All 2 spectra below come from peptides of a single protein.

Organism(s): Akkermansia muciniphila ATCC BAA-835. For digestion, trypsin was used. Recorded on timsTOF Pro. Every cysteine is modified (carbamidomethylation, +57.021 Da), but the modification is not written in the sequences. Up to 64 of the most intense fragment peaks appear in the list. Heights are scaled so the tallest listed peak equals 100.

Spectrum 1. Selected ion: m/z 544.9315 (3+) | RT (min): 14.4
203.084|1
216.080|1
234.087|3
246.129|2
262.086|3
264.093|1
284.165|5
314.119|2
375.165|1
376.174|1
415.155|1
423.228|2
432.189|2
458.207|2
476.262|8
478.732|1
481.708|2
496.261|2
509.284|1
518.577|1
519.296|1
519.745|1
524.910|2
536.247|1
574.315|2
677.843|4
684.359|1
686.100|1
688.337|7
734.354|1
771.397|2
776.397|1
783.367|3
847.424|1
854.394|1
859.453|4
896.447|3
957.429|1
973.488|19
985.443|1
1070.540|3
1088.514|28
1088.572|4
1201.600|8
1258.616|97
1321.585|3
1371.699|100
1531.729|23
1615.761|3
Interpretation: TCIGLDERPDAMVR
How sure: near certain, 99%
Annotated peaks:
| m/z | ion |
|---|---|
| 476.262 | y4 |
| 688.337 | y6 |
| 973.488 | y8 |
| 1088.514 | y9 |
| 1201.600 | y10 |
| 1258.616 | y11 |
| 1371.699 | y12 |
| 1531.729 | y13 |
| 262.086 | b2 |
| 375.165 | b3 |
| 432.189 | b4 |
| 478.732 | y8-NH3²⁺ |
| 536.247 | y9-NH3²⁺ |
| 677.843 | y12-NH3²⁺ |
| 234.087 | a2 |
| 203.084 | internal AM |

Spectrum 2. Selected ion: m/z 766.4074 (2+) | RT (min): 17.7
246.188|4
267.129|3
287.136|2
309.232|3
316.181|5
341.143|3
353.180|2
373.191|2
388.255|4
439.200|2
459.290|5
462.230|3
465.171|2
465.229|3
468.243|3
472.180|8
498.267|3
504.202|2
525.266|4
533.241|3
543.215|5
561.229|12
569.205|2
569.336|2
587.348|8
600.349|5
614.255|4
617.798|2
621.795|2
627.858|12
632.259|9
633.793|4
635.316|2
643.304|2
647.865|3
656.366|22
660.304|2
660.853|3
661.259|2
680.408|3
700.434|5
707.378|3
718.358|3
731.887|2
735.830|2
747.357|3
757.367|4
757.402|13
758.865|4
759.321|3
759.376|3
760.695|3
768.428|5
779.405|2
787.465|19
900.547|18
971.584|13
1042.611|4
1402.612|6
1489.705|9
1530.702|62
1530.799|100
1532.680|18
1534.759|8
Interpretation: GYGPDAALSLQAAAVK
How sure: near certain, 99%
Annotated peaks:
| m/z | ion |
|---|---|
| 388.255 | y4 |
| 459.290 | y5 |
| 587.348 | y6 |
| 700.434 | y7 |
| 787.465 | y8 |
| 900.547 | y9 |
| 971.584 | y10 |
| 1042.611 | y11 |
| 627.858 | y13²⁺ |
| 656.366 | y14²⁺ |
| 561.229 | b6 |
| 632.259 | b7 |
| 472.180 | b5-H2O |
| 543.215 | b6-H2O |
| 614.255 | b7-H2O |
| 757.402 | precursor-H2O²⁺ |
| 341.143 | internal GPDA |
| 468.243 | internal PDAAL |

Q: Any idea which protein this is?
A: Coagulation factor 5/8 type domain protein (Amuc_0803, B2UQA1).

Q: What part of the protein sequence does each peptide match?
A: GYGPDAALSLQAAAVK (178-193), TCIGLDERPDAMVR (496-509).

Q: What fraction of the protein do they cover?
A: They cover 4% of the protein, 30 of its 712 residues.